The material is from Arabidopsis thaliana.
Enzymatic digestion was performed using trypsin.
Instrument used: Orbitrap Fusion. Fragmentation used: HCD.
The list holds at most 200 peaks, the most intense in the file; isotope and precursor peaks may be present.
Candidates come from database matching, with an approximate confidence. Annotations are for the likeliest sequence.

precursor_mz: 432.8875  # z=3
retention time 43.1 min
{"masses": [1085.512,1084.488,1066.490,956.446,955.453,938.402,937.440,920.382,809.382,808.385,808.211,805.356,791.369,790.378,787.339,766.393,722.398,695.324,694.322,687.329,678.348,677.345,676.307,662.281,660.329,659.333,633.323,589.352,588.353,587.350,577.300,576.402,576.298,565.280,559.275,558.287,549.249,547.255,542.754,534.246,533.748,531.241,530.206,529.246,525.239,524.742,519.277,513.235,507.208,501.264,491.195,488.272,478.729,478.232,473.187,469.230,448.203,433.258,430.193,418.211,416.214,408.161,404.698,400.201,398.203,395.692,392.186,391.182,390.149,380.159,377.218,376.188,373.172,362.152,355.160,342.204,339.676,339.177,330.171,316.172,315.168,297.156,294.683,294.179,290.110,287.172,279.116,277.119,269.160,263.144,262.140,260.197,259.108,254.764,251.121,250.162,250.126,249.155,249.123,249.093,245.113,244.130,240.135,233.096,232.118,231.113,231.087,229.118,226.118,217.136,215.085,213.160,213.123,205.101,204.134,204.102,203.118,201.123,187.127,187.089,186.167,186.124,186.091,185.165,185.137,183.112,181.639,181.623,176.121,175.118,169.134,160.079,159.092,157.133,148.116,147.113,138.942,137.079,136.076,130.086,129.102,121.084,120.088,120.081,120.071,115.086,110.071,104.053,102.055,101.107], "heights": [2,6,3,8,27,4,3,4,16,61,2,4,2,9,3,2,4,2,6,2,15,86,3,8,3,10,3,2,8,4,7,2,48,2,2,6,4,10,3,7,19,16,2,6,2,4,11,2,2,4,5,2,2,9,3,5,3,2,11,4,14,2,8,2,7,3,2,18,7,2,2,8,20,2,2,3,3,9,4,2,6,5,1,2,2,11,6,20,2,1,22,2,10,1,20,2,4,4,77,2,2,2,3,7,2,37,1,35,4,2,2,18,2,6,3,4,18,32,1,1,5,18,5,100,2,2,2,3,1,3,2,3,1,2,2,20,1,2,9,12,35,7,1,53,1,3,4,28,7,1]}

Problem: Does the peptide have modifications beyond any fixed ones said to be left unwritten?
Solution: Negative.

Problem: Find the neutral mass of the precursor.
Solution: 1295.641 Da = 3 × (m/z − 1.00728).

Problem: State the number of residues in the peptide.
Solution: Peptide length = 11 residues.

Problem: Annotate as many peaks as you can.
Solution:
| m/z | ion |
|---|---|
| 147.113 | y1 |
| 262.140 | y2 |
| 391.182 | y3 |
| 519.277 | y4 |
| 576.298 | y5 |
| 677.345 | y6 |
| 339.177 | y6++ |
| 808.385 | y7 |
| 404.698 | y7++ |
| 955.453 | y8 |
| 478.232 | y8++ |
| 1084.488 | y9 |
| 542.754 | y9++ |
| 213.160 | b2 |
| 342.204 | b3 |
| 129.102 | y1-H2O |
| 130.086 | y1-NH3 |
| 244.130 | y2-H2O |
| 245.113 | y2-NH3 |
| 373.172 | y3-H2O |
| 187.089 | y3-H2O++ |
| 501.264 | y4-H2O |
| 558.287 | y5-H2O |
| 559.275 | y5-NH3 |
| 659.333 | y6-H2O |
| 330.171 | y6-H2O++ |
| 790.378 | y7-H2O |
| 395.692 | y7-H2O++ |
| 937.440 | y8-H2O |
| 469.230 | y8-H2O++ |
| 1066.490 | y9-H2O |
| 533.748 | y9-H2O++ |
| 185.165 | a2 |
| 186.124 | internal GK |
| 201.123 | internal VE-CO |
| 205.101 | internal MT-CO |
| 215.085 | internal MT-H2O |
| 229.118 | internal VE |
| 233.096 | internal MT |
| 249.123 | internal EF-CO |
| 251.121 | internal FM-CO |
| 259.108 | internal EF-H2O |
| 269.160 | internal TGK-H2O |
| 277.119 | internal EF |
| 279.116 | internal FM |
| 287.172 | internal TGK |
| 297.156 | internal GKE-H2O |
| 315.168 | internal GKE |
| 376.188 | internal VEF |
| 390.149 | internal EFM-H2O |
| 408.161 | internal EFM |
| 416.214 | internal TGKE |
| 418.211 | internal MTGK |
| 430.193 | internal GKED |
| 101.107 | imm. K |
| 102.055 | imm. E |
| 104.053 | imm. M |
| 120.081 | imm. F |
| 121.084 | imm. F iso1 |
| 148.116 | y1 iso1 |
| 186.167 | a2 iso1 |
| 187.127 | internal GK iso1 |
| 250.126 | internal EF-CO iso1 |
| 263.144 | y2 iso1 |
| 316.172 | internal GKE iso1 |
| 339.676 | y6++ iso1 |
| 392.186 | y3 iso1 |
| 478.729 | y8++ iso1 |
| 534.246 | y9-H2O++ iso1 |
| 577.300 | y5 iso1 |
| 678.348 | y6 iso1 |
| 809.382 | y7 iso1 |

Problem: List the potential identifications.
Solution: LVEFMTGKEDK
Confidence: confident
Not ruled out: none

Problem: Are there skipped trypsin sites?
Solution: Missed after K8; count 1.

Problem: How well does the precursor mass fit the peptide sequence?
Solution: Computed m/z 432.8883, giving -1.9 ppm error.

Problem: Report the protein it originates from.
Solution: Large ribosomal subunit protein eL18y (RPL18B, P42791), residues 67 to 77 (shared; other genes: 1).

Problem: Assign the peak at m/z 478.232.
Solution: m/z 478.232: y8++, the last 8 residues (FMTGKEDK), charge 2+.